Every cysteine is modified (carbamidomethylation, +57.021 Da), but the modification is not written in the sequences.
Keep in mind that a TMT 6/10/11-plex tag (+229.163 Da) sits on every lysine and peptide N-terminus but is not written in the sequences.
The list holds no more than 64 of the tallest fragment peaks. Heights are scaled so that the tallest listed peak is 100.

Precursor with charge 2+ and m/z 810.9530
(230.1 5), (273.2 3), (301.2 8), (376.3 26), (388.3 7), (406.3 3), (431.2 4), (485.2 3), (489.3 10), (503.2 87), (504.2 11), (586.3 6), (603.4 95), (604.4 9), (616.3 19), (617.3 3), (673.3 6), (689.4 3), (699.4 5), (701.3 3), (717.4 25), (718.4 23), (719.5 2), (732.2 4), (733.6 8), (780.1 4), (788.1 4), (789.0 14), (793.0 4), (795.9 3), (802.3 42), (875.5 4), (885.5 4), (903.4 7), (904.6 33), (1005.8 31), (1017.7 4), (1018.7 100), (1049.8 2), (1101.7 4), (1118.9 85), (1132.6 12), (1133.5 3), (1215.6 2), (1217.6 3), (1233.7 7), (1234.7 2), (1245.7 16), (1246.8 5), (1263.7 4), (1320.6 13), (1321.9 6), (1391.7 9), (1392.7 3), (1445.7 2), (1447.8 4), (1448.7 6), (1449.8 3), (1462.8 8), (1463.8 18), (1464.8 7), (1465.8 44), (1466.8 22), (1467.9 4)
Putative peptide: ASDLTWDNLK (confidence 99%)
Mods: only the fixed ones
Chemical formula: C67[13C]8H119N15[15N]2O22
Precursor error: -0.6 ppm
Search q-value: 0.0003
From protein: Serotransferrin (TF, P02787)
Organism: Homo sapiens
Observed mass: 1619.891 Da
Order taken from the database: none
Fragment matches:
y3: 603.4
b3: 503.2
p-H2O²⁺: 802.3
y5: 904.6
y6: 1005.8
y1: 376.3
b5: 717.4
y4: 718.4
b4: 616.3
b9: 1245.7
y9: 1320.6
b8: 1132.6
b3 iso1: 504.2
y2: 489.3
y3 iso1: 604.4
b1: 301.2
b2: 388.3
b6: 903.4
y8: 1233.7
y3-NH3: 586.3
b5-H2O: 699.4
b9 iso1: 1246.8
b6-H2O: 885.5
a6: 875.5
b8 iso1: 1133.5
a9: 1217.6
a1: 273.2
b3-H2O: 485.2
b4 iso1: 617.3
y4-NH3: 701.3
a5: 689.4
y8-H2O: 1215.6
y4 iso1: 719.5
y8 iso1: 1234.7

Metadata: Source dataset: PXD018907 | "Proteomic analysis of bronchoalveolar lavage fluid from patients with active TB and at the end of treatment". The sample was obtained from Homo sapiens. Exploratory study of the host proteome in bronchoalveolar lavage fluid supernatant from tuberculosis patients, comparing active pretreatment TB cases with clinically cured patients at the end of standard 6-month therapy (one of whom later relapsed). All ten patient samples were multiplexed in a single TMT 10-plex set and fractionated into 10 fractions before LC-MS. Sample details: material: bronchoalveolar lavage fluid supernatant; mixed groups: active TB pretreatment and end of treatment in one TMT set; extract: albumin and IgG depleted, C18 StageTip fractionated peptides; fraction: fraction 5. The protease used was trypsin. Spectra from Orbitrap Fusion Lumos, fragmentation method CID. Low-resolution MS/MS; allow 0.5 m/z on fragment masses.